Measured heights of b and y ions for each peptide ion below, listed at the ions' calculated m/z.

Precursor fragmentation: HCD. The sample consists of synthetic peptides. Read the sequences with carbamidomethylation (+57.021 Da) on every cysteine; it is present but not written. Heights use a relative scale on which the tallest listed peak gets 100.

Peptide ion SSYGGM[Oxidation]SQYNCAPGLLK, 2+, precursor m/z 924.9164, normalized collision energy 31
1674.761 -> I=1 y15
1511.698 -> I=3 y14
1454.677 -> I=2 y13
1397.655 -> I=1 y12
1322.478 -> I=1 b12
1250.620 -> I=16 y11
1163.588 -> I=6 y10
1091.410 -> I=1 b10
1035.529 -> I=25 y9
977.367 -> I=1 b9
872.466 -> I=21 y8
837.884 -> I=1 y15++
814.304 -> I=2 b8
758.423 -> I=14 y7
756.353 -> I=1 y14++
686.245 -> I=1 b7
625.814 -> I=1 y11++
599.213 -> I=3 b6
598.392 -> I=18 y6
527.355 -> I=100 y5
452.178 -> I=2 b5
430.302 -> I=7 y4
395.156 -> I=2 b4
373.281 -> I=5 y3
338.135 -> I=1 b3
260.197 -> I=20 y2
175.071 -> I=2 b2
147.113 -> I=10 y1

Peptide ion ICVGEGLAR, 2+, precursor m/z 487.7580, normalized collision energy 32
861.425 -> I=35 y8
701.394 -> I=100 y7
602.326 -> I=83 y6
545.304 -> I=7 y5
431.216 -> I=6 y8++
416.262 -> I=22 y4
373.190 -> I=2 b3
359.240 -> I=2 y3
274.122 -> I=42 b2
246.156 -> I=2 y2
175.119 -> I=22 y1

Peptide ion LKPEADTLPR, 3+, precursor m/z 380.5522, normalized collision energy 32
898.463 -> I=5 y8
801.410 -> I=7 y7
755.393 -> I=2 b7
672.367 -> I=9 y6
654.346 -> I=11 b6
601.330 -> I=11 y5
539.319 -> I=1 b5
513.783 -> I=3 y9++
486.303 -> I=35 y4
468.282 -> I=2 b4
449.735 -> I=3 y8++
385.256 -> I=20 y3
327.676 -> I=1 b6++
272.172 -> I=100 y2
242.186 -> I=5 b2
193.132 -> I=1 y3++
175.119 -> I=37 y1
136.589 -> I=4 y2++

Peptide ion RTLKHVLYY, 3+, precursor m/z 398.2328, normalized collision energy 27
735.462 -> I=3 b6
636.394 -> I=6 b5
557.297 -> I=4 y4
506.309 -> I=59 b8++
499.335 -> I=8 b4
424.777 -> I=76 b7++
371.240 -> I=5 b3
368.235 -> I=40 b6++
345.145 -> I=18 y2
318.701 -> I=10 b5++
258.156 -> I=1 b2
182.081 -> I=100 y1

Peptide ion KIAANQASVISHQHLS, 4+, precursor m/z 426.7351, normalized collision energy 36
1007.527 -> I=2 y9
920.495 -> I=4 y8
821.426 -> I=36 y7
708.342 -> I=57 y6
626.362 -> I=25 b6
621.310 -> I=24 y5
539.786 -> I=19 y10++
504.267 -> I=67 y9++
498.795 -> I=5 b10++
498.303 -> I=31 b5
484.251 -> I=19 y4
460.751 -> I=33 y8++
411.217 -> I=78 y7++
384.261 -> I=77 b4
356.193 -> I=43 y3
354.675 -> I=35 y6++
313.685 -> I=13 b6++
313.223 -> I=76 b3
311.159 -> I=21 y5++
249.655 -> I=39 b5++
242.186 -> I=19 b2
219.134 -> I=24 y2
110.071 -> I=100 imm H
106.050 -> I=20 y1

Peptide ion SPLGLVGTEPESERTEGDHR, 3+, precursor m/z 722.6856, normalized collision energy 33
991.482 -> I=15 y18++
934.940 -> I=50 y17++
927.939 -> I=1 b18++
906.430 -> I=13 y16++
849.888 -> I=53 y15++
800.353 -> I=62 y14++
771.843 -> I=9 y13++
721.319 -> I=3 y12++
714.317 -> I=1 y6
656.797 -> I=19 y11++
567.350 -> I=6 b6
543.750 -> I=5 y9++
484.226 -> I=3 y4
468.282 -> I=19 b5
435.712 -> I=1 y7++
355.198 -> I=23 b4
312.178 -> I=100 y2
298.176 -> I=9 b3
185.092 -> I=18 b2
175.119 -> I=16 y1

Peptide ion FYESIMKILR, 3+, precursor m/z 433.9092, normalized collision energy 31
989.581 -> I=13 y8
860.539 -> I=70 y7
773.507 -> I=31 y6
660.423 -> I=100 y5
576.826 -> I=22 y9++
529.382 -> I=70 y4
495.294 -> I=49 y8++
430.773 -> I=40 y7++
401.287 -> I=59 y3
330.715 -> I=10 y5++
311.139 -> I=8 b2
288.203 -> I=27 y2
175.119 -> I=57 y1

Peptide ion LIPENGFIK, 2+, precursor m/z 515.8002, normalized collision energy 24
804.425 -> I=56 y7
707.372 -> I=1 y6
578.330 -> I=2 y5
464.287 -> I=1 y4
459.258 -> I=1 y8++
407.265 -> I=1 y3
402.716 -> I=100 y7++
260.197 -> I=1 y2
227.175 -> I=13 b2
147.113 -> I=1 y1

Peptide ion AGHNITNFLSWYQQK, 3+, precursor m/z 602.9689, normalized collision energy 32
1099.557 -> I=2 y8
1055.527 -> I=2 b10
968.495 -> I=3 b9
952.489 -> I=17 y7
855.411 -> I=57 b8
839.405 -> I=100 y6
752.373 -> I=26 y5
708.342 -> I=36 b7
594.299 -> I=7 b6
566.293 -> I=43 y4
528.267 -> I=1 b10++
493.252 -> I=16 b5
428.209 -> I=11 b8++
403.230 -> I=12 y3
380.168 -> I=8 b4
354.675 -> I=5 b7++
297.653 -> I=2 b6++
275.171 -> I=12 y2
266.125 -> I=3 b3
147.113 -> I=5 y1

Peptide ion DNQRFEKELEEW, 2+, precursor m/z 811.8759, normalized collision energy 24
1418.655 -> I=1 b11
1289.612 -> I=14 b10
1160.569 -> I=13 b9
1109.515 -> I=2 y8
1047.485 -> I=14 b8
962.447 -> I=1 y7
918.443 -> I=15 b7
833.404 -> I=8 y6
790.348 -> I=31 b6
754.362 -> I=43 y11++
709.831 -> I=100 b11++
705.309 -> I=5 y5
697.341 -> I=4 y10++
661.305 -> I=6 b5
645.310 -> I=36 b10++
633.312 -> I=1 y9++
580.788 -> I=9 b9++
576.266 -> I=6 y4
524.246 -> I=8 b8++
514.237 -> I=7 b4
463.182 -> I=7 y3
459.725 -> I=1 b7++
358.136 -> I=1 b3
334.140 -> I=11 y2
230.077 -> I=2 b2
205.097 -> I=11 y1

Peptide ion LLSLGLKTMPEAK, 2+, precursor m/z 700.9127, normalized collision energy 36
1174.650 -> I=46 y11
974.534 -> I=51 y9
804.428 -> I=32 y7
676.333 -> I=39 y6
644.371 -> I=15 y12++
587.829 -> I=21 y11++
575.286 -> I=21 y5
484.313 -> I=10 b5
444.245 -> I=100 y4
314.207 -> I=36 b3
227.175 -> I=55 b2
218.150 -> I=86 y2
147.113 -> I=73 y1